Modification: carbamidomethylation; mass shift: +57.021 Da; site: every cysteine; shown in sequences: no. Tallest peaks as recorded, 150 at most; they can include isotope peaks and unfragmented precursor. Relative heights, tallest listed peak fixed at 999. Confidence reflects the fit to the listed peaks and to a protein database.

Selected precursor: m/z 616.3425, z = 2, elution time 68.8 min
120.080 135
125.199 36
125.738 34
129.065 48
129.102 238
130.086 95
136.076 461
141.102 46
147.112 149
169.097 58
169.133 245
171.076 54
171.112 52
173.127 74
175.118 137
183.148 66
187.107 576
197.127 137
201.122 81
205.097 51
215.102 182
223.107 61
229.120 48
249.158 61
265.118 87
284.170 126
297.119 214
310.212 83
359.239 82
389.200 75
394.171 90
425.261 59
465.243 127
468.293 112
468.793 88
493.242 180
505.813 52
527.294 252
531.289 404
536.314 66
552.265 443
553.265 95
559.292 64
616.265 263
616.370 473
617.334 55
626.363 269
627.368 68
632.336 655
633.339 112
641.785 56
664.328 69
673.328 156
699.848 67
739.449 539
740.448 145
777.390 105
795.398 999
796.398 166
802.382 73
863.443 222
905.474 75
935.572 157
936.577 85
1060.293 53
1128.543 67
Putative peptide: [Gln->pyro-Glu]-QGQPVLVSGVHK
Confidence in the match: 0.99
Theoretical neutral mass: 1230.6721 Da
Source protein: Lysine-specific demethylase 3B (KDM3B, Q7LBC6)
Position in protein: 1411-1422
Measured neutral mass: 1230.670 Da
Explained peaks: 147.11 (y1), 284.17 (y2), 527.29 (y5), 626.36 (y6), 739.45 (y7), 935.57 (y9), 468.29 (y9++), 297.12 (b3), 394.17 (b4), 493.24 (b5), 129.10 (y1-H2O), 130.09 (y1-NH3), 465.24 (a5), 310.21 (int(PVL)), 468.79 (y9++ M+1), 627.37 (y6 M+1), 740.45 (y7 M+1), 936.58 (y9 M+1)

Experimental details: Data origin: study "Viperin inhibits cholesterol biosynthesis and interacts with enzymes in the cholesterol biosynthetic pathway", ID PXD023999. Sample source (organism): Homo sapiens. The sample: strain: HEK293T; material: cells; genotype: 3x-FLAG empty vector; treatment: anti-FLAG pull-down; extract: anti-FLAG immunoprecipitation. Enzyme: trypsin. Fragmentation by HCD; spectra measured on Orbitrap Fusion.